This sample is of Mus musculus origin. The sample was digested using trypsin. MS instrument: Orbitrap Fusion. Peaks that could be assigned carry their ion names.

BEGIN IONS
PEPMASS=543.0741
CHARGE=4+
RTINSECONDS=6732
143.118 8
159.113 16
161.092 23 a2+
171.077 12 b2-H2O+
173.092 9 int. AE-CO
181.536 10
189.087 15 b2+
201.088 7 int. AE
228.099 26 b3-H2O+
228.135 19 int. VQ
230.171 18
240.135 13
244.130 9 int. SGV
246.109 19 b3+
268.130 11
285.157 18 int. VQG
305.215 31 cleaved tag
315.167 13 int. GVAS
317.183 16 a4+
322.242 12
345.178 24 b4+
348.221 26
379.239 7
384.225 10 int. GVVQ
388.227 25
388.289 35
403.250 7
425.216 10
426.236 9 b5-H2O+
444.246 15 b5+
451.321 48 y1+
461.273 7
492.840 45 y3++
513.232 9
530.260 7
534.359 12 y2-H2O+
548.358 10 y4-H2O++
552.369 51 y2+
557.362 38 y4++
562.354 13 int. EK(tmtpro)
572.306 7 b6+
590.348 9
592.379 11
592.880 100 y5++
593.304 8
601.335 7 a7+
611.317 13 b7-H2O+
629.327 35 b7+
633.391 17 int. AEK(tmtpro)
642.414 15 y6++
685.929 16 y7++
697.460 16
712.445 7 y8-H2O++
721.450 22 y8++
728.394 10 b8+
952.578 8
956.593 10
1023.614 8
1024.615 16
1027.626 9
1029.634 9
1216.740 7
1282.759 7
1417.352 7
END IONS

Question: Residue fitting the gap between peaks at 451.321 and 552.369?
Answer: The spacing comes out at 101.048. That corresponds to threonine (T), residue mass 101.048.

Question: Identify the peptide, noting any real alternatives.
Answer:
#1 TSGVVQGVASVAEK(tmtpro)TK(tmtpro) (confidence 99%)

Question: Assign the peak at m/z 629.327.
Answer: The peak at m/z 629.327 is assigned to b7+, which represents the first 7 residues (TSGVVQG), charge 1+.

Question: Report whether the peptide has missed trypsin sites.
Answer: 1 left uncut: after K14.